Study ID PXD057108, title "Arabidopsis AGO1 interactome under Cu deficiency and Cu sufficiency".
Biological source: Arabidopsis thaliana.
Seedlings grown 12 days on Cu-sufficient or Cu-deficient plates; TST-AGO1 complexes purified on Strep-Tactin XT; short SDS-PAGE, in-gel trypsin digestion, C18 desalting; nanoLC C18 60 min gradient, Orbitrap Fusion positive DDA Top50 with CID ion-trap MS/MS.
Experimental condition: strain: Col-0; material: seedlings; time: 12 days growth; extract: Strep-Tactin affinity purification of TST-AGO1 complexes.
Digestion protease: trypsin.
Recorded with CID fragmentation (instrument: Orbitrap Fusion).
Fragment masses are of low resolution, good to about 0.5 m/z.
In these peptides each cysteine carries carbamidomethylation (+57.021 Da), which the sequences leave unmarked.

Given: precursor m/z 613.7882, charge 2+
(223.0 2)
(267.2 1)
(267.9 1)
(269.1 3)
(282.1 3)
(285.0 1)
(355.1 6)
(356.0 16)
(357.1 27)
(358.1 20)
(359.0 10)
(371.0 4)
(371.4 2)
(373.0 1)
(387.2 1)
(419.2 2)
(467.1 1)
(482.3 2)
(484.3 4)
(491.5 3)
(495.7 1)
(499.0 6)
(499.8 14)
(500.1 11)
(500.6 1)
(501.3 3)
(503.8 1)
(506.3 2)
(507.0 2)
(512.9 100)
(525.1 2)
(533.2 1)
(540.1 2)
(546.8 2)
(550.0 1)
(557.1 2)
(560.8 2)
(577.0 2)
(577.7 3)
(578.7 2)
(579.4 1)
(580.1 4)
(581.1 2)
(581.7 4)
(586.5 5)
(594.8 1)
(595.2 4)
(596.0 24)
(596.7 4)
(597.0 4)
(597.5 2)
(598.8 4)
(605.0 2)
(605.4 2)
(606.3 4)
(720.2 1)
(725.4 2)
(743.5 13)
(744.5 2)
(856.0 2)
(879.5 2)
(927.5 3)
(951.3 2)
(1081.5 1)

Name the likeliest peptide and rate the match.
SDPAIHDSQEK
Certainty: 99%

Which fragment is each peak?
b(3)-H2O	282.1
b(4)	371.0
b(5)	484.3
y(4)	491.5
y(9)^2	512.9
parent-H2O^2	605.0
y(5)	606.3
y(6)	743.5
y(6) M+1	744.5
y(8)	927.5